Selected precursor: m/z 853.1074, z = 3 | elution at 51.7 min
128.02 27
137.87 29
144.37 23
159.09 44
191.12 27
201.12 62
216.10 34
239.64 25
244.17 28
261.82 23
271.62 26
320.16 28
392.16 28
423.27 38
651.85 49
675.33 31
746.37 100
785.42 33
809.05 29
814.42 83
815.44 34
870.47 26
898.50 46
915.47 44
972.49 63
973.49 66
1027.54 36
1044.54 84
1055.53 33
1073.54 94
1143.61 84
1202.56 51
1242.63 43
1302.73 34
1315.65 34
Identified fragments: 423.27 (y3) | 814.42 (y6) | 915.47 (y7) | 972.49 (y8) | 1073.54 (y9) | 1202.56 (y10) | 1315.65 (y11) | 785.42 (b6) | 898.50 (b7) | 1027.54 (b8) | 1242.63 (b10) | 1055.53 (y9-H2O) | 201.12 (a2) | 216.10 (int(SQ)) | 392.16 (int(PYM)) | 159.09 (W immonium)
ID: DLWEKILESQIETGTPYMLYK (99%)
PTMs: none | Formula: C118H181N25O36S | Precursor error: +7.1 ppm | Source protein: Ribonucleoside-diphosphate reductase (Celly_1670, F0RAT8) | Observed mass: 2556.300 Da
Another precursor seems to contribute: FATILVNSSLANAIVANIATDNTPK (3+, m/z 853.47): 244.17 (y2) | 675.33 (y6) | 746.37 (y7) | 973.49 (y9) | 1044.54 (y10) | 1143.61 (y11)

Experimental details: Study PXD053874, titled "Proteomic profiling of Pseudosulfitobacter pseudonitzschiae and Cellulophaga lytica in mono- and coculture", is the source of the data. Species in the dataset: Cellulophaga lytica and Pseudosulfitobacter pseudonitzschiae. Experimental condition: material: cells from agar colonies; medium: RMAR agar (1.2% agar). enzyme=trypsin. Instrument: Orbitrap Exploris 480; fragmentation: HCD.